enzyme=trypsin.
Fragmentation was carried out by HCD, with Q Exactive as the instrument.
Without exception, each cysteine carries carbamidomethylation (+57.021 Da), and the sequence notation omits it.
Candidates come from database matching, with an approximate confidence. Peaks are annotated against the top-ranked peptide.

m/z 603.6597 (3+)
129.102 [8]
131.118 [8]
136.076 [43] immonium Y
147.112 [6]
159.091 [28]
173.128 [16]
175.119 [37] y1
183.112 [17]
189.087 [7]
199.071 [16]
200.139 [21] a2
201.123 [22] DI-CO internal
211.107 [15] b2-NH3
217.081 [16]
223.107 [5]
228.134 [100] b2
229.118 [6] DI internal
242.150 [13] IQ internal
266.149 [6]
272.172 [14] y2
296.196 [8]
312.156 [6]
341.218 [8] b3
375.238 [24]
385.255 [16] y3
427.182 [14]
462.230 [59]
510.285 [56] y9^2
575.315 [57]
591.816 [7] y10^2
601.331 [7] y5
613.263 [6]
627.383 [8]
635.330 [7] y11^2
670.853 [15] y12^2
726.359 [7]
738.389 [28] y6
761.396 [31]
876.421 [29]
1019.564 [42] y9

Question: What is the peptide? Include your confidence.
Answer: LNIQASYPAIHTDIPR, 99%
Another precursor seems to contribute: ESLDWLSAER/2 at m/z 603.29, with b2 217.081, y4 462.230, y5 575.315, y6 761.396, y7 876.421